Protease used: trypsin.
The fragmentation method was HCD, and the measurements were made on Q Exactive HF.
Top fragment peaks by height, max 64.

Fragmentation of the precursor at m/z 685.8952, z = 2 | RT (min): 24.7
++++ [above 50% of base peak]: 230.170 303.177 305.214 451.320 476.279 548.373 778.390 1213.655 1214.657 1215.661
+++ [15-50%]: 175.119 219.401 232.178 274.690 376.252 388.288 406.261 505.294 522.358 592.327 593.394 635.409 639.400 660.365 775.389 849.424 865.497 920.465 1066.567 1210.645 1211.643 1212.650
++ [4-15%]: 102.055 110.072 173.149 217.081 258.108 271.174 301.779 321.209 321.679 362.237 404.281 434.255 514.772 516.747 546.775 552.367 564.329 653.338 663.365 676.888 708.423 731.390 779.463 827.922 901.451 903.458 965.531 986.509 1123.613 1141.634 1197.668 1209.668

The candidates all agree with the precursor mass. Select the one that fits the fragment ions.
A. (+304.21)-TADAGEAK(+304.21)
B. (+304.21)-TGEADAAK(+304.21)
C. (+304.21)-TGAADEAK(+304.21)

(B)
Count the b and y ions that match: 10 for A, 12 for B and 6 for C.

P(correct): 0.99
Assigned peaks: [(102.055, "imm E"), (258.108, "internal GEA"), (305.214, "whole tag"), (406.261, "b1"), (451.320, "y1"), (522.358, "y2"), (564.329, "a3"), (592.327, "b3"), (593.394, "y3"), (663.365, "b4"), (676.888, "prec-H2O++"), (708.423, "y4"), (778.390, "b5"), (779.463, "y5"), (849.424, "b6"), (920.465, "b7"), (965.531, "y7")]